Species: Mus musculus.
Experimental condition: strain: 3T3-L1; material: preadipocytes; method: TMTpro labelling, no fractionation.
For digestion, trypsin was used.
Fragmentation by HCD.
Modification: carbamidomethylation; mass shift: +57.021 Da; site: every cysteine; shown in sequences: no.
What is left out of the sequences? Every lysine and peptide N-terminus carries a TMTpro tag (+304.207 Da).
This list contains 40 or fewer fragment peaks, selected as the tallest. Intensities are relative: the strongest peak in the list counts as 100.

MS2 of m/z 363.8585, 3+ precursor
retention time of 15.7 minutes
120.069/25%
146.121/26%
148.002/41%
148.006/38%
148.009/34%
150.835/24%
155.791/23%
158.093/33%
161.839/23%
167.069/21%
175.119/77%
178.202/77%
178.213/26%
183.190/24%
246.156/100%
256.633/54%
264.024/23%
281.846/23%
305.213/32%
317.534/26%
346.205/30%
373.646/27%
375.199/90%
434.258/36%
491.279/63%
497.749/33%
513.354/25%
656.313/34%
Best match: EGSHEAR
Confidence: 99%
Modifications: only the fixed ones
Calculated monoisotopic mass: 1088.5535 Da
Matched intensity: 48%
Bonds covered: 6 of 6
Peak identities: {"y1-NH3": 158.093, "y1": 175.119, "y2": 246.156, "y4²⁺": 256.633, "intact tag": 305.213, "y3": 375.199, "b1": 434.258, "b2": 491.279, "y6": 656.313}